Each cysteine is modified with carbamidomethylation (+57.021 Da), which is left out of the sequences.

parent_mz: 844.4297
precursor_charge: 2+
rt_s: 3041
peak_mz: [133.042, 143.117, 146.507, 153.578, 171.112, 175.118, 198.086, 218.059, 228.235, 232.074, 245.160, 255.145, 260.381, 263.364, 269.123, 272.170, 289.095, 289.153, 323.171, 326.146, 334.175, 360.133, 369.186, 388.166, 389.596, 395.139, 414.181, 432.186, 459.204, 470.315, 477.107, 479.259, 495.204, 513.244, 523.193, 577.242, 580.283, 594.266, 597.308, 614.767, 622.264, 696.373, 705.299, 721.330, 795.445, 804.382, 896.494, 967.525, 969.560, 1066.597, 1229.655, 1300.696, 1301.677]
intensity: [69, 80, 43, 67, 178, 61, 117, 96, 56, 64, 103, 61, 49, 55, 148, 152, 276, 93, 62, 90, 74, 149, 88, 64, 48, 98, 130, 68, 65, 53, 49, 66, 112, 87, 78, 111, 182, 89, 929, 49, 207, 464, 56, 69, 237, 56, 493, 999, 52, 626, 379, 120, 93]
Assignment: VAGCAYVATVVPNNPR, very strong
Formula: C73H118N22O22S
Matched intensity: 77%
Backbone bonds with an ion: 11 of 15
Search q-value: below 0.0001
Source protein: 2-oxoacid:ferredoxin oxidoreductase, beta subunit (forB, A0A0K2G8D4)
Taxon: Nitrospira moscoviensis
Order not shown by the fragments: V1-A2, G3-C4, P12-N14
Interpreted peaks:
175.118 y1
272.170 y2
597.308 y5
696.373 y6
795.445 y7
896.494 y8
967.525 y9
1066.597 y10
1229.655 y11
1300.696 y12
171.112 b2
388.166 b4
459.204 b5
622.264 b6
721.330 b7
255.145 y2-17
369.186 y3-17
580.283 y5-17
143.117 a2
594.266 a6
218.059 GC internal
232.074 CA internal
289.095 AGC internal
326.146 PNN internal
334.175 AYV internal
360.133 AGCA internal
395.139 CAY internal
133.042 immonium C(cam)

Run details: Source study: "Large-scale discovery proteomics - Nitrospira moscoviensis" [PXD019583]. Sample from Nitrospira moscoviensis. Experimental condition: run type: fraction series; strain: M-1; genome: NZ_CP011801.1; material: cells; medium: NOB mineral salts medium with nitrite; setting: membrane bioreactor, steady state; extract: soluble protein fraction, high pH reversed-phase fractionated; fraction: high pH fraction 8. Proteins were cut into peptides with trypsin. The measurements were made on Q Exactive.